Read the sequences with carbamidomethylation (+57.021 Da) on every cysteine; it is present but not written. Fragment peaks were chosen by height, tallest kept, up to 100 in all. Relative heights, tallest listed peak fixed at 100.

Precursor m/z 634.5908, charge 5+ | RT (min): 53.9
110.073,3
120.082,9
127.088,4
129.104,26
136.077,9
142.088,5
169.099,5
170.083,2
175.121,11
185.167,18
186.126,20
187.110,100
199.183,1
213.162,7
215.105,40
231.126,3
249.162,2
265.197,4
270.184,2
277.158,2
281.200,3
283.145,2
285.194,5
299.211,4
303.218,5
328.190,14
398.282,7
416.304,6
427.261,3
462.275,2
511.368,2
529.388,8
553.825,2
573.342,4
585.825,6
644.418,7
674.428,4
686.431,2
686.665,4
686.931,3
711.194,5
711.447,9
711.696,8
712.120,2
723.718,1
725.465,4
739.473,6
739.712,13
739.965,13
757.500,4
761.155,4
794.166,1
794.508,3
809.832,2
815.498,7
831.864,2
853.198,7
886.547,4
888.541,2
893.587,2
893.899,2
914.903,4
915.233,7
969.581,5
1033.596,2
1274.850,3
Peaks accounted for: 175.121 y1 +R, 303.218 y2 +K, 416.304 y3 +I, 529.388 y4 +I, 265.197 y4(2+), 644.418 y5 +D, 757.500 y6 +I, 886.547 y7 +E, 585.825 y9(2+) +HM[Oxidation], 674.428 y16(3+), 712.120 y17(3+) +L, 815.498 y19(3+) +YF, 853.198 y20(3+) +I, 914.903 y22(3+) +GK, 215.105 b2 +DV, 328.190 b3 +I, 427.261 b4 +V, 725.465 b7 +GKI, 969.581 y8-CH4SO, 553.825 y9-CH4SO(2+), 187.110 a2, 185.167 internal VI-CO, 186.126 internal GK, 213.162 internal VI, 249.162 internal IY-CO, 270.184 internal IVG, 277.158 internal IY, 285.194 internal VGK, 299.211 internal GKI, 398.282 internal IVGK, 462.275 internal GKIY, 110.073 imm(H), 120.082 imm(F), 136.077 imm(Y), 915.233 y22(3+) isotope
Candidate peptides:
1. DVIVGKIYFLLVRIKIKHM[Oxidation]EIDIIKR	99%
Chemical formula: C149H254N38O35S; Calculated mass: 3167.8985 Da; Precursor mass error: +6.0 ppm; Share of listed intensity explained: 70%; Precursor neutral mass: 3167.918 Da; Order not fixed by the main ion series: D1-V2, G5-K6, Y8-F9, L11-K17, H18-M19

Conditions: The sample was prepared from Homo sapiens. The digestion used trypsin. Fragmented using HCD.